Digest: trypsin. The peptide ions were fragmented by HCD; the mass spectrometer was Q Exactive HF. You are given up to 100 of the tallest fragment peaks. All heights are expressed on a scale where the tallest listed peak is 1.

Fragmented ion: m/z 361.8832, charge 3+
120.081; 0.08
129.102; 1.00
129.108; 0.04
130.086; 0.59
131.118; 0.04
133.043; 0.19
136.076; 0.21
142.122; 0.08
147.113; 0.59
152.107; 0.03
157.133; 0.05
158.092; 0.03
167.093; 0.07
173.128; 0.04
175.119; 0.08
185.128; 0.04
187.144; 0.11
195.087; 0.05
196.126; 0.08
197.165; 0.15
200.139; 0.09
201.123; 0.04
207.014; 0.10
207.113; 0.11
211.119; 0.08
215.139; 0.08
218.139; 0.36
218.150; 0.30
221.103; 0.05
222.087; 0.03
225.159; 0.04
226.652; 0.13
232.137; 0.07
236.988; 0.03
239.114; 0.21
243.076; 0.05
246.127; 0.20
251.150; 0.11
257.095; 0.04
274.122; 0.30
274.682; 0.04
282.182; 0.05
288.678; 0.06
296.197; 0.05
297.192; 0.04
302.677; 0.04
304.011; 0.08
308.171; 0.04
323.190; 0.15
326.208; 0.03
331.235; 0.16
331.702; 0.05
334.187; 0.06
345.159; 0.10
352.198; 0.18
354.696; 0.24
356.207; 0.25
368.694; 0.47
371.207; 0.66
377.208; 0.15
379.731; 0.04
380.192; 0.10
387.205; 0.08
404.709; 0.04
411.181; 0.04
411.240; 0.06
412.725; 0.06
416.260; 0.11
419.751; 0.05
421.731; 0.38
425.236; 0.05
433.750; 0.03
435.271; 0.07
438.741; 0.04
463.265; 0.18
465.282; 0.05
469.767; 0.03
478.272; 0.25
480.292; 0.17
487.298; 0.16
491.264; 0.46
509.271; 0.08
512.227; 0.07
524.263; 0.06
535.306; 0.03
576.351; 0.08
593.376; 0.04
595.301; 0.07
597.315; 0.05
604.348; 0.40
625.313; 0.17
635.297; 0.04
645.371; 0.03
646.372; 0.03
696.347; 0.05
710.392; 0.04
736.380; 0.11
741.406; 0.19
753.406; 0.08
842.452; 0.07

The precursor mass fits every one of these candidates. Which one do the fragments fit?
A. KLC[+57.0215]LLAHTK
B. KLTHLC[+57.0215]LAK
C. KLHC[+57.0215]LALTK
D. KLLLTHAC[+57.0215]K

B - KLTHLC[+57.0215]LAK. For the b and y ions, the match counts are 4 for A, 17 for B, 4 for C and 4 for D.

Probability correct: 0.99
Peak annotations:
129.102 y1-H2O
130.086 y1-NH3
133.043 immonium C(cam)
147.113 y1
157.133 LA-CO internal
185.128 LA internal
187.144 LT-CO internal
200.139 y2-H2O
201.123 y2-NH3
211.119 TH-CO internal
215.139 LT internal
218.150 y2
221.103 TH-H2O internal
225.159 b2-NH3
232.137 b4-NH3^2
239.114 TH internal
246.127 LC[+57.0215]-CO internal
251.150 HL internal
274.122 LC[+57.0215] internal
288.678 b5-NH3^2
297.192 b5^2
302.677 y5^2
326.208 b3-NH3
331.235 y3
334.187 LTH-H2O internal
345.159 C[+57.0215]LA internal
352.198 LTH internal
356.207 prec-NH3^3
368.694 b6-NH3^2
371.207 y6^2
377.208 b6^2
387.205 LC[+57.0215]L internal
411.181 HLC[+57.0215] internal
412.725 y7-H2O^2
421.731 y7^2
425.236 b7-NH3^2
433.750 b7^2
463.265 b4-NH3
465.282 LTHL internal
478.272 y8^2
480.292 b4
491.264 y4
512.227 THLC[+57.0215] internal
524.263 HLC[+57.0215]L internal
576.351 b5-NH3
593.376 b5
604.348 y5
736.380 b6-NH3
741.406 y6
753.406 b6
842.452 y7